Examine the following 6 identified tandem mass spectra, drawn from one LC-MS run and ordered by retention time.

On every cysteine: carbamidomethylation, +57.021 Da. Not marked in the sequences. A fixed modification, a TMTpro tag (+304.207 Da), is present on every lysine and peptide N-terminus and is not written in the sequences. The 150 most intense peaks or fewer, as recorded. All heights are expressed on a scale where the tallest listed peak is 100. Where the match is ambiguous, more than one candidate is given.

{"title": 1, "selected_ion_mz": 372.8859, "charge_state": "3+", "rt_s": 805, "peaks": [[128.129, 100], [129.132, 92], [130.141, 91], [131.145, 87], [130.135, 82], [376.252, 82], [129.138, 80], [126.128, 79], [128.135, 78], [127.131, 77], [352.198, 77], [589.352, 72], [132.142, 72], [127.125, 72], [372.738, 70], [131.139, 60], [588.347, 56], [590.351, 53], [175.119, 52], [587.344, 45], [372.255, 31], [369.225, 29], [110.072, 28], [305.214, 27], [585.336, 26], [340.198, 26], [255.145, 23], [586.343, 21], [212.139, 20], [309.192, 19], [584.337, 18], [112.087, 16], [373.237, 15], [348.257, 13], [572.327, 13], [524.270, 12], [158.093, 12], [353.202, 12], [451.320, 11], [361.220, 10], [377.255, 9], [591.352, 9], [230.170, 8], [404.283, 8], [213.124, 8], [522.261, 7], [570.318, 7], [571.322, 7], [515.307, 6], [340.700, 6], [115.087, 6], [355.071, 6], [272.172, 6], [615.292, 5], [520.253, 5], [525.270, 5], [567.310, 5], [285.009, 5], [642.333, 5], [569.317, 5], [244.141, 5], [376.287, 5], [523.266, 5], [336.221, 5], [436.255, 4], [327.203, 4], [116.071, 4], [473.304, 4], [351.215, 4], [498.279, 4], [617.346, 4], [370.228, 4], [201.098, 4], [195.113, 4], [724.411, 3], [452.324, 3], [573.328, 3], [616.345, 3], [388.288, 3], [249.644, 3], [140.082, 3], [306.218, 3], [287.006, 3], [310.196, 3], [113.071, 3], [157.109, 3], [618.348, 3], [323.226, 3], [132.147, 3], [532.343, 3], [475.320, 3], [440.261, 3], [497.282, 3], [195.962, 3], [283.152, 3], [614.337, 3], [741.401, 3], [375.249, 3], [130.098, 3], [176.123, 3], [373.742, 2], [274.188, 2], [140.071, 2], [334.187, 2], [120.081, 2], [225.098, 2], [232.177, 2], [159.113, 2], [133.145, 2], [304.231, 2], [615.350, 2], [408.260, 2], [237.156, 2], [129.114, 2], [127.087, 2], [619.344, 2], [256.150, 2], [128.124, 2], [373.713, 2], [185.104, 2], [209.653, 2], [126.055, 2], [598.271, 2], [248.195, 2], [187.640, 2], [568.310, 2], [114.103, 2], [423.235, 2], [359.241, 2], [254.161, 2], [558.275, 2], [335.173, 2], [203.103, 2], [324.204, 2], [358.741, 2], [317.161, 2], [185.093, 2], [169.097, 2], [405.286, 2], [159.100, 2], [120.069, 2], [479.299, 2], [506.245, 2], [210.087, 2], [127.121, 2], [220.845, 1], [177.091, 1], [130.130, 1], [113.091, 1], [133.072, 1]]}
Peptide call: AVGSHSVR (99%)
Labelled peaks:
  110.072 H immonium
  112.087 R-NH3 immonium
  113.091 R-NH3 immonium M+1
  126.128 tag reporter
  127.121 tag reporter
  127.125 tag reporter
  127.131 tag reporter
  128.124 tag reporter
  128.129 tag reporter
  128.135 tag reporter
  129.114 R immonium
  129.132 tag reporter
  129.138 tag reporter
  130.130 tag reporter
  130.135 tag reporter
  130.141 tag reporter
  131.139 tag reporter
  131.145 tag reporter
  132.142 tag reporter
  132.147 tag reporter
  133.145 tag reporter
  157.109 y1-H2O
  158.093 y1-NH3
  175.119 y1
  176.123 y1 M+1
  249.644 y4++
  274.188 y2
  305.214 cleaved tag
  306.218 cleaved tag M+1
  348.257 a1
  361.220 y3
  376.252 b1
  377.255 b1 M+1
  475.320 b2
  498.279 y4
  532.343 b3
  642.333 y6
  741.401 y7

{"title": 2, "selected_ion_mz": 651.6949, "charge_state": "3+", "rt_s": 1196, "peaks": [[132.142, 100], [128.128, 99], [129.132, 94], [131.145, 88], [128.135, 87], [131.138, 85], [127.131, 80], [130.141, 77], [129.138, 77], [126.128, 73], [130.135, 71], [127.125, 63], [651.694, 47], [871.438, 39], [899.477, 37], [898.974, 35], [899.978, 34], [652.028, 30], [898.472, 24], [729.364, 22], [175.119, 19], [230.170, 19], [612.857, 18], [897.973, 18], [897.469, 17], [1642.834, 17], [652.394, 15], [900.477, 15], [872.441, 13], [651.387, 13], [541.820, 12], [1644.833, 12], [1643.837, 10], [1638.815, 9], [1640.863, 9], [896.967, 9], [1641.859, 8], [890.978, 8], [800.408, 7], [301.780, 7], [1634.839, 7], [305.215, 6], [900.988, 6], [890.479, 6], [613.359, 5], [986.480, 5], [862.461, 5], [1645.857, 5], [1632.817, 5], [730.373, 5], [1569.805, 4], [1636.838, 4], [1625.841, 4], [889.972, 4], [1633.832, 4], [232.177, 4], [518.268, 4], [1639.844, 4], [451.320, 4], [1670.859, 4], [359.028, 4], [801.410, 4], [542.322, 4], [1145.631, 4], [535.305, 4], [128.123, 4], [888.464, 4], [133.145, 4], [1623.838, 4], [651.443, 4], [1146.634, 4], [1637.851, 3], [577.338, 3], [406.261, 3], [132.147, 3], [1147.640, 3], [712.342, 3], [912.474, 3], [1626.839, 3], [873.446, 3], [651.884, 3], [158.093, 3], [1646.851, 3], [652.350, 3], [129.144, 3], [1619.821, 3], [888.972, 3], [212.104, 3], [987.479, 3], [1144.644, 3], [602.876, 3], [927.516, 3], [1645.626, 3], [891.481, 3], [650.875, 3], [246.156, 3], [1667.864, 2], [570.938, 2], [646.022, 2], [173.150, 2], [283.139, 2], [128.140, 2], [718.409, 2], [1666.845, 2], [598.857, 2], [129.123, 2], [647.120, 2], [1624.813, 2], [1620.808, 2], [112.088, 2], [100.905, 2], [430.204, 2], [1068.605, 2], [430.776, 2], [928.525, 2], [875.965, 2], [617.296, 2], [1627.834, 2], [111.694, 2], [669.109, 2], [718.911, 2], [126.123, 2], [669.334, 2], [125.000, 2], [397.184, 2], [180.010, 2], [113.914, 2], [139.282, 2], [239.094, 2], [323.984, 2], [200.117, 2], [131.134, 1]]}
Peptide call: TEKDAAPNANSAR (99%)
Labelled peaks:
  112.088 R-NH3 immonium
  126.123 tag reporter
  126.128 tag reporter
  127.125 tag reporter
  127.131 tag reporter
  128.123 tag reporter
  128.128 tag reporter
  128.135 tag reporter
  128.140 tag reporter
  129.132 tag reporter
  129.138 tag reporter
  129.144 tag reporter
  130.135 tag reporter
  130.141 tag reporter
  131.134 tag reporter
  131.138 tag reporter
  131.145 tag reporter
  132.142 tag reporter
  132.147 tag reporter
  133.145 tag reporter
  158.093 y1-NH3
  175.119 y1
  246.156 y2
  283.139 int. APN
  305.215 cleaved tag
  397.184 int. PNAN
  406.261 b1
  430.204 y4-NH3
  518.268 y5
  535.305 b2
  541.820 b4++
  542.322 b4++ M+1
  577.338 b5++
  612.857 b6++
  613.359 b6++ M+1
  646.022 precursor-NH3+++
  651.694 precursor+++
  652.028 precursor+++ M+1
  712.342 y7-NH3
  718.409 b8++
  718.911 b8++ M+1
  729.364 y7
  730.373 y7 M+1
  800.408 y8
  801.410 y8 M+1
  871.438 y9
  872.441 y9 M+1
  873.446 y9 M+2
  889.972 b12++
  890.479 b12++ M+1
  890.978 b12++ M+2
  891.481 b12++ M+3

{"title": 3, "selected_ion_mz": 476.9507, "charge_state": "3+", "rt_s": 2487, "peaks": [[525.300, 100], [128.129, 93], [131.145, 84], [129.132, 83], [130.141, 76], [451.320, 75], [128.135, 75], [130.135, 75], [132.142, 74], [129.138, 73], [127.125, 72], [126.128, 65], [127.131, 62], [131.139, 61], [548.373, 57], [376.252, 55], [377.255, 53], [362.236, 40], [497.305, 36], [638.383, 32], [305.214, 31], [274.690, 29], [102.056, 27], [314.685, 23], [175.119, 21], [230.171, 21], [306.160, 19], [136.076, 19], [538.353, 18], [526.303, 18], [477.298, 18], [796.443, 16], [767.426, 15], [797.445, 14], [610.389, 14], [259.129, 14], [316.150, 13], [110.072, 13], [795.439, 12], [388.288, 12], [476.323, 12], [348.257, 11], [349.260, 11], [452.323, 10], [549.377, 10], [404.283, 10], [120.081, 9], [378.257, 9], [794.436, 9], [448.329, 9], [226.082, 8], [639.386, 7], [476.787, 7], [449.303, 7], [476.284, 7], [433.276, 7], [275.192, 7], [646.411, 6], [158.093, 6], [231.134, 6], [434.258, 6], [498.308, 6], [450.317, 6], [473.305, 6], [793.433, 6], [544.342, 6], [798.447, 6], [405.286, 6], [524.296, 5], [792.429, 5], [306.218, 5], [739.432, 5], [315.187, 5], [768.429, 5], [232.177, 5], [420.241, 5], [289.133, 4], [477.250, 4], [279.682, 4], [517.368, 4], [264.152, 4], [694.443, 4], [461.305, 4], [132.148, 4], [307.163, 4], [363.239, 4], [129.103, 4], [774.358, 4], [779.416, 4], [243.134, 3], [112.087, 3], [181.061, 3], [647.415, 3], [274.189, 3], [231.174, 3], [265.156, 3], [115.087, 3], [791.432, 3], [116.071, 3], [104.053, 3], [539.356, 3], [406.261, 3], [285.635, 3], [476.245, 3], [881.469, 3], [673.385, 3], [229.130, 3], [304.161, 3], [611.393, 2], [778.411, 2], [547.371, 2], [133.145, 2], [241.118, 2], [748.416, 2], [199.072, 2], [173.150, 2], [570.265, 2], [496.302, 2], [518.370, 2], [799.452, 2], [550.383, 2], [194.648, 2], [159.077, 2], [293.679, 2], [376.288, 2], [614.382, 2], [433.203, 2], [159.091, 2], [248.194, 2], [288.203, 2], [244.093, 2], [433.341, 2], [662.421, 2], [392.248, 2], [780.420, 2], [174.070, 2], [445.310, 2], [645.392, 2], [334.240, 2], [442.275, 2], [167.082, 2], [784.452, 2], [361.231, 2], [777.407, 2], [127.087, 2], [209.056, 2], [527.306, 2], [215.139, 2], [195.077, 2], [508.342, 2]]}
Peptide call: GYIENPK (95%)
Labelled peaks:
  102.056 E immonium
  126.128 tag reporter
  127.125 tag reporter
  127.131 tag reporter
  128.129 tag reporter
  128.135 tag reporter
  129.132 tag reporter
  129.138 tag reporter
  130.135 tag reporter
  130.141 tag reporter
  131.139 tag reporter
  131.145 tag reporter
  132.142 tag reporter
  132.148 tag reporter
  133.145 tag reporter
  136.076 Y immonium
  215.139 int. IE-CO
  226.082 int. EN-H2O
  243.134 int. IE
  244.093 int. EN
  274.690 y2++
  275.192 y2++ M+1
  305.214 cleaved tag
  306.218 cleaved tag M+1
  334.240 a1
  362.236 b1
  363.239 b1 M+1
  451.320 y1
  452.323 y1 M+1
  497.305 a2
  498.308 a2 M+1
  525.300 b2
  526.303 b2 M+1
  527.306 b2 M+2
  548.373 y2
  549.377 y2 M+1
  550.383 y2 M+2
  610.389 a3
  611.393 a3 M+1
  638.383 b3
  639.386 b3 M+1
  645.392 y3-NH3
  662.421 y3
  739.432 a4
  767.426 b4
  768.429 b4 M+1
  881.469 b5

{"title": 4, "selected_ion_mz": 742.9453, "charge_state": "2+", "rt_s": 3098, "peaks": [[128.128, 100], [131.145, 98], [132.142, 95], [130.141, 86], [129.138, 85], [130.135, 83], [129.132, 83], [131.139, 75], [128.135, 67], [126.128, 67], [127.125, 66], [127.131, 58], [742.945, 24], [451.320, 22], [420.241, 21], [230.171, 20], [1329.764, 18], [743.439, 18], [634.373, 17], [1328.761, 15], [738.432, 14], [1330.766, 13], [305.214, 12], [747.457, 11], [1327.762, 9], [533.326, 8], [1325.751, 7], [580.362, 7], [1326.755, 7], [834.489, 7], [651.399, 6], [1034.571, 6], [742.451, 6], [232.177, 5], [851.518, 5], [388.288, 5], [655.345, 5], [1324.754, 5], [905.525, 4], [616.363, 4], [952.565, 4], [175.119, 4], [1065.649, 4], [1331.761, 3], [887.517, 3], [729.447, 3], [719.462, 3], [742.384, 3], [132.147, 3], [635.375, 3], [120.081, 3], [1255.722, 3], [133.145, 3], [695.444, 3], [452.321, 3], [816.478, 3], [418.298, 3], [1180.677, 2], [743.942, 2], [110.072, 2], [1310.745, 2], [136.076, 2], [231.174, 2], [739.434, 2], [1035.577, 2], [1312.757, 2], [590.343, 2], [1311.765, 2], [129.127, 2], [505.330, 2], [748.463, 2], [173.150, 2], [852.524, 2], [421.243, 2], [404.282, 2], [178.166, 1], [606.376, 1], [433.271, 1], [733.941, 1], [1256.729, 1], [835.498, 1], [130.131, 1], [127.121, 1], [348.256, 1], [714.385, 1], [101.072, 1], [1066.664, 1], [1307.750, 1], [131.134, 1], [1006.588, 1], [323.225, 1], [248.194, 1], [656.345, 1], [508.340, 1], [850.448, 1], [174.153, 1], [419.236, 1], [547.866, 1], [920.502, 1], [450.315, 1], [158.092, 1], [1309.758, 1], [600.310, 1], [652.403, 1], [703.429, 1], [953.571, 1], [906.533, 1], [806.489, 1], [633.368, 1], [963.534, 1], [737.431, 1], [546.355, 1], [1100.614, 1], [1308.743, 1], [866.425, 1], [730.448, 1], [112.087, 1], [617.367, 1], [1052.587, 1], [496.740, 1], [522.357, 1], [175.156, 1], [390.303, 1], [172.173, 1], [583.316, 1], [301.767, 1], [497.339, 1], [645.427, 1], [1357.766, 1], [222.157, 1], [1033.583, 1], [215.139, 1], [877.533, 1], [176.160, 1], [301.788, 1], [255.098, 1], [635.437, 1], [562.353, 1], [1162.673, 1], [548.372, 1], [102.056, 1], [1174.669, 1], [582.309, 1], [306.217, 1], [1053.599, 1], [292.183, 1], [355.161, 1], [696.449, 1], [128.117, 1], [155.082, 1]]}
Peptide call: DLTISAEK (99%)
Labelled peaks:
  102.056 E immonium
  126.128 tag reporter
  127.121 tag reporter
  127.125 tag reporter
  127.131 tag reporter
  128.128 tag reporter
  128.135 tag reporter
  129.127 tag reporter
  129.132 tag reporter
  129.138 tag reporter
  130.131 tag reporter
  130.135 tag reporter
  130.141 tag reporter
  131.134 tag reporter
  131.139 tag reporter
  131.145 tag reporter
  132.142 tag reporter
  132.147 tag reporter
  133.145 tag reporter
  215.139 int. LT
  305.214 cleaved tag
  306.217 cleaved tag M+1
  420.241 b1
  421.243 b1 M+1
  451.320 y1
  452.321 y1 M+1
  505.330 a2
  533.326 b2
  562.353 y2-H2O
  580.362 y2
  606.376 a3
  616.363 b3-H2O
  617.367 b3-H2O M+1
  634.373 b3
  635.375 b3 M+1
  651.399 y3
  652.403 y3 M+1
  719.462 a4
  729.447 b4-H2O
  730.448 b4-H2O M+1
  733.941 precursor-H2O++
  738.432 y4
  739.434 y4 M+1
  742.945 precursor++
  747.457 b4
  748.463 b4 M+1
  806.489 a5
  816.478 b5-H2O
  834.489 b5
  835.498 b5 M+1
  851.518 y5
  852.524 y5 M+1
  877.533 a6
  887.517 b6-H2O
  905.525 b6
  906.533 b6 M+1
  952.565 y6
  953.571 y6 M+1
  1034.571 b7
  1035.577 b7 M+1
  1065.649 y7

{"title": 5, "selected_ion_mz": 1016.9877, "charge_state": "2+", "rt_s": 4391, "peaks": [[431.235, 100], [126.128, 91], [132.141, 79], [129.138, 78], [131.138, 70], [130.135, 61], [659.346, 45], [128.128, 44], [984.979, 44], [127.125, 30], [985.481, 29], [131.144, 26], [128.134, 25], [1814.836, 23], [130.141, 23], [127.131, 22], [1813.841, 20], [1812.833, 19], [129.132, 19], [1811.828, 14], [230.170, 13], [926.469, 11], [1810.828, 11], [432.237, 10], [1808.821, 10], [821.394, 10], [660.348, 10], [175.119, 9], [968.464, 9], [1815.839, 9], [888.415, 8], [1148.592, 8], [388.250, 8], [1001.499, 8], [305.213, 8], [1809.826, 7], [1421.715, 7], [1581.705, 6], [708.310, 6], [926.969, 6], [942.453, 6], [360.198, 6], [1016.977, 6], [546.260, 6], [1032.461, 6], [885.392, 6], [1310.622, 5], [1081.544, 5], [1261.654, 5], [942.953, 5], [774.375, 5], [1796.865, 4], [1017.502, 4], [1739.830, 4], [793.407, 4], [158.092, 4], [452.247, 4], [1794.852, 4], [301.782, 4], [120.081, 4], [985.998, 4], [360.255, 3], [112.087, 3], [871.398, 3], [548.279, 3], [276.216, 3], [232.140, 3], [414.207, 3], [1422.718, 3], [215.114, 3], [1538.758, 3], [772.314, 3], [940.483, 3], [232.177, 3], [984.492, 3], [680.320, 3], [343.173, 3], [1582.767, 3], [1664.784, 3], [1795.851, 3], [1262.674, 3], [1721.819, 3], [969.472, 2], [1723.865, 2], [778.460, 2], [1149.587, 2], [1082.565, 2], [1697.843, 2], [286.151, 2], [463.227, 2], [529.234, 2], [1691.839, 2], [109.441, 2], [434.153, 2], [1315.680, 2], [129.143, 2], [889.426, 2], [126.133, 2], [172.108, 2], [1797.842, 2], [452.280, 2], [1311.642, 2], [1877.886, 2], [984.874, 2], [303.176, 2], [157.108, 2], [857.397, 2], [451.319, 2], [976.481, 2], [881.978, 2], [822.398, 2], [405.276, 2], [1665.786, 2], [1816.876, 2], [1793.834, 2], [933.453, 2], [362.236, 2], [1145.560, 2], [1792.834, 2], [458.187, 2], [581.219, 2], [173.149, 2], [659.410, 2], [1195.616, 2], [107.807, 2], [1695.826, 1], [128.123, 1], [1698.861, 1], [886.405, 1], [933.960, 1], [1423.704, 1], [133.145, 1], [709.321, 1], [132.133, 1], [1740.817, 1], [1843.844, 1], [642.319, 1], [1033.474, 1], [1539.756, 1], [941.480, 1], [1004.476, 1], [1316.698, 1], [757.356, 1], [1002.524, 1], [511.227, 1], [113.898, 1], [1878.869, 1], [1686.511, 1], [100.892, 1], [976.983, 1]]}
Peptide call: M(+15.99)CCLFINDLDAGAGR (99%)
Labelled peaks:
  112.087 R-NH3 immonium
  120.081 F immonium
  126.128 tag reporter
  126.133 tag reporter
  127.125 tag reporter
  127.131 tag reporter
  128.123 tag reporter
  128.128 tag reporter
  128.134 tag reporter
  129.132 tag reporter
  129.138 tag reporter
  129.143 tag reporter
  130.135 tag reporter
  130.141 tag reporter
  131.138 tag reporter
  131.144 tag reporter
  132.133 tag reporter
  132.141 tag reporter
  133.145 tag reporter
  157.108 y1-H2O
  158.092 y1-NH3
  175.119 y1
  215.114 y2-NH3
  232.140 y2
  286.151 y3-NH3
  303.176 y3
  305.213 cleaved tag
  343.173 y4-NH3
  360.198 y4
  414.207 y5-NH3
  431.235 y5
  432.237 y5 M+1
  434.153 int. CCL
  452.247 b1
  458.187 int. NDLD
  529.234 y6-NH3
  546.260 y6
  548.279 b2-CH4SO
  581.219 int. CCLF
  642.319 y7-NH3
  659.346 y7
  660.348 y7 M+1
  708.310 b3-CH4SO
  772.314 b3
  774.375 y8
  821.394 b4-CH4SO
  822.398 b4-CH4SO M+1
  857.397 a4
  871.398 y9-NH3
  885.392 b4
  888.415 y9
  889.426 y9 M+1
  968.464 b5-CH4SO
  969.472 b5-CH4SO M+1
  984.979 precursor-CH4SO++
  985.481 precursor-CH4SO++ M+1
  1001.499 y10
  1016.977 precursor++
  1032.461 b5
  1081.544 b6-CH4SO
  1261.654 y12
  1310.622 b8-CH4SO
  1423.704 b9-CH4SO
  1581.705 y14
  1794.852 b14-CH4SO
  1795.851 b14-CH4SO M+1
  1796.865 b14-CH4SO M+2

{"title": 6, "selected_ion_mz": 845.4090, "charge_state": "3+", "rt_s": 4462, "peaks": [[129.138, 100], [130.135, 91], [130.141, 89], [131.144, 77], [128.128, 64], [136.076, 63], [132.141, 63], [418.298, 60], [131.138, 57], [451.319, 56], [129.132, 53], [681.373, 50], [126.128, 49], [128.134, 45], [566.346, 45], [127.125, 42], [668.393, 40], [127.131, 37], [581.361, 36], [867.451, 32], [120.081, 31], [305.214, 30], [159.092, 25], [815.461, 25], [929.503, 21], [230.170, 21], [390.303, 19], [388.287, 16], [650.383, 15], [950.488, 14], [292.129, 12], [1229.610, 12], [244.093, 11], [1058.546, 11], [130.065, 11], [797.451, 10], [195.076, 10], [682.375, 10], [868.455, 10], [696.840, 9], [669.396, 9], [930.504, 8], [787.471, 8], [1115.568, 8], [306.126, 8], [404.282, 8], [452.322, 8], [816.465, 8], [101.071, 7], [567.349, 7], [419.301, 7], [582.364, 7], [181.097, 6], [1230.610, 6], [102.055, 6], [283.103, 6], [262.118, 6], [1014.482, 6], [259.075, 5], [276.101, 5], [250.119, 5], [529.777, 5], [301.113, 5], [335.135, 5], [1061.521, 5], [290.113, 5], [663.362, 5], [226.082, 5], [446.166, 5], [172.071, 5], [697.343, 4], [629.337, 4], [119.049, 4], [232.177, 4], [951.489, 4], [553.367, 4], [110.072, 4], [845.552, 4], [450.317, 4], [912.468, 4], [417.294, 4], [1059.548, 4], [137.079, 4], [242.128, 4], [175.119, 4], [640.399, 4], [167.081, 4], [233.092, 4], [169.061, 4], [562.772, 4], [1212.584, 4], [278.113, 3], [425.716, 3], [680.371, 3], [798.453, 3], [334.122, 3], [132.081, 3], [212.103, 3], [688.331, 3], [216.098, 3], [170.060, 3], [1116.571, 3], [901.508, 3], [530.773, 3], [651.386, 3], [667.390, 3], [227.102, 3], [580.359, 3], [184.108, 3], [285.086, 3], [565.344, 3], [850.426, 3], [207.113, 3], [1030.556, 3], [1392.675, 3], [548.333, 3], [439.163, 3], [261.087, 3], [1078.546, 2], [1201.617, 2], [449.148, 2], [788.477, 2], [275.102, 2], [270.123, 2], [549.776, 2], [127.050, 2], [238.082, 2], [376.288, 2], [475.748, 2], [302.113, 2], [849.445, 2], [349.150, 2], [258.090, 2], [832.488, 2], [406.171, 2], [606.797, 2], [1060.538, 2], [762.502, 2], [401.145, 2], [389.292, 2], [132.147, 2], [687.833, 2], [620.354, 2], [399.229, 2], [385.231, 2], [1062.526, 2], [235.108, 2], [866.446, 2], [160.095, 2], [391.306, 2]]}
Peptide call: IYSFNEGNYQM(+15.99)WDDK (99%)
Labelled peaks:
  101.071 Q immonium
  102.055 E immonium
  120.081 F immonium
  126.128 tag reporter
  127.125 tag reporter
  127.131 tag reporter
  128.128 tag reporter
  128.134 tag reporter
  129.132 tag reporter
  129.138 tag reporter
  130.135 tag reporter
  130.141 tag reporter
  131.138 tag reporter
  131.144 tag reporter
  132.141 tag reporter
  132.147 tag reporter
  136.076 Y immonium
  137.079 Y immonium M+1
  159.092 W immonium
  160.095 W immonium M+1
  172.071 int. GN
  207.113 int. SF-CO
  216.098 int. NE-CO
  226.082 int. NE-H2O
  235.108 int. SF
  244.093 int. NE
  250.119 int. NY-CO
  262.118 int. FN
  276.101 int. QM(+15.99)
  278.113 int. NY
  283.103 int. NEG-H2O
  292.129 int. YQ
  301.113 int. NEG
  302.113 int. WD
  305.214 cleaved tag
  306.126 int. M(+15.99)W-CO
  334.122 int. M(+15.99)W
  335.135 int. GNY
  349.150 int. SFN
  390.303 a1
  391.306 a1 M+1
  406.171 int. NYQ
  418.298 b1
  419.301 b1 M+1
  425.716 y4-NH3++
  439.163 int. YQM(+15.99)
  449.148 int. M(+15.99)WD
  451.319 y1
  452.322 y1 M+1
  548.333 y2-H2O
  553.367 a2
  562.772 y6-H2O++
  566.346 y2
  567.349 y2 M+1
  581.361 b2
  582.364 b2 M+1
  640.399 a3
  650.383 b3-H2O
  651.386 b3-H2O M+1
  663.362 y3-H2O
  668.393 b3
  669.396 b3 M+1
  681.373 y3
  682.375 y3 M+1
  787.471 a4
  788.477 a4 M+1
  797.451 b4-H2O
  798.453 b4-H2O M+1
  815.461 b4
  816.465 b4 M+1
  849.445 y4-H2O
  850.426 y4-NH3
  867.451 y4
  868.455 y4 M+1
  901.508 a5
  929.503 b5
  930.504 b5 M+1
  950.488 y5-CH4SO
  951.489 y5-CH4SO M+1
  1014.482 y5
  1030.556 a6
  1058.546 b6
  1059.548 b6 M+1
  1078.546 y6-CH4SO
  1115.568 b7
  1116.571 b7 M+1
  1201.617 a8
  1212.584 b8-NH3
  1229.610 b8
  1230.610 b8 M+1
  1392.675 b9

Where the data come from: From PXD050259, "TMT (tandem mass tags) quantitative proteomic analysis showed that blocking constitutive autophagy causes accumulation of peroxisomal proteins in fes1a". Taxonomy: Arabidopsis thaliana. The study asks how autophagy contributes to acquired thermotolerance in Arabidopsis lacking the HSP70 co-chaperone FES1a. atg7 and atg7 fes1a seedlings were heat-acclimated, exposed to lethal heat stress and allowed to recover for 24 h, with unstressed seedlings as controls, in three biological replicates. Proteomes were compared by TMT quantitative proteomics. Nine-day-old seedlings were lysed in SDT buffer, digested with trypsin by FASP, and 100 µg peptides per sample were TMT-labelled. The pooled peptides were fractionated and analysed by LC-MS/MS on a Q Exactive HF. Conditions of this sample: material: seedlings; medium: MS solid medium. The peptides come from proteins digested with trypsin. The instrument was Q Exactive HF, and the fragmentation method was HCD.